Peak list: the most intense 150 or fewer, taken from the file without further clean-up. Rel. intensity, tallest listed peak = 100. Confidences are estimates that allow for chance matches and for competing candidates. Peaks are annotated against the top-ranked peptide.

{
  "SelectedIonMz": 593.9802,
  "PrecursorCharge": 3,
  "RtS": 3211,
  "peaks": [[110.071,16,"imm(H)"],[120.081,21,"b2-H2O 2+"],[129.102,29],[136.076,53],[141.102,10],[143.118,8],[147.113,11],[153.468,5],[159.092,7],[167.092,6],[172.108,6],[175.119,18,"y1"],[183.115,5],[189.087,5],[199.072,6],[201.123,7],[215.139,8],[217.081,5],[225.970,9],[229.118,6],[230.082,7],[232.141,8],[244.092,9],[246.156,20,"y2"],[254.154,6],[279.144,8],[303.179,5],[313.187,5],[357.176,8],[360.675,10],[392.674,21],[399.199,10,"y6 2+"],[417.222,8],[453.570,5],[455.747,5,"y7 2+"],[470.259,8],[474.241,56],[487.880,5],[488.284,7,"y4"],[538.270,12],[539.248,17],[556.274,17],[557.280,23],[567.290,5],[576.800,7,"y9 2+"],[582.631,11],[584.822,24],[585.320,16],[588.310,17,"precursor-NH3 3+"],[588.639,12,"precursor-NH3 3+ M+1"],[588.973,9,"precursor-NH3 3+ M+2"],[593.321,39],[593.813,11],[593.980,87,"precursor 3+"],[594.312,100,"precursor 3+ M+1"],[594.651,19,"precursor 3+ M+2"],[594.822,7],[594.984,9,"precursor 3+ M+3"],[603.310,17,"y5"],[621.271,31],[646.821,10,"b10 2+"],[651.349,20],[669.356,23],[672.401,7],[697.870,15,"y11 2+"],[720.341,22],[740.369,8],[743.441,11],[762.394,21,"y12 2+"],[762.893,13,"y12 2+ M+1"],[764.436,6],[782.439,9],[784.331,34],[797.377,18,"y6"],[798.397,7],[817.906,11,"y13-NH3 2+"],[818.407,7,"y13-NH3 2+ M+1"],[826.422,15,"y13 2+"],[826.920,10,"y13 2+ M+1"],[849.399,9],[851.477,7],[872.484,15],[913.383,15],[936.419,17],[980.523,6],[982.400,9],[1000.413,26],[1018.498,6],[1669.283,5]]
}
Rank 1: KQELEEILH[+57.0215]DLEAR [weak, 50%]; else KQELEE[+57.0215]ILHDLEAR [very weak, 25%]
These differ only in where the modification sits.
Neutral mass: 1778.919 Da

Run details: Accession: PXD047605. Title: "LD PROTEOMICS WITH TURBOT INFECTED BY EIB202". Sample origin: Scophthalmus maximus. Sample conditions: material: liver lipid droplets; time: 48 hours post-injection; treatment: PBS injection (control). Peptides were generated by digestion with trypsin. The spectra come from Q Exactive HF, and fragmentation was by HCD.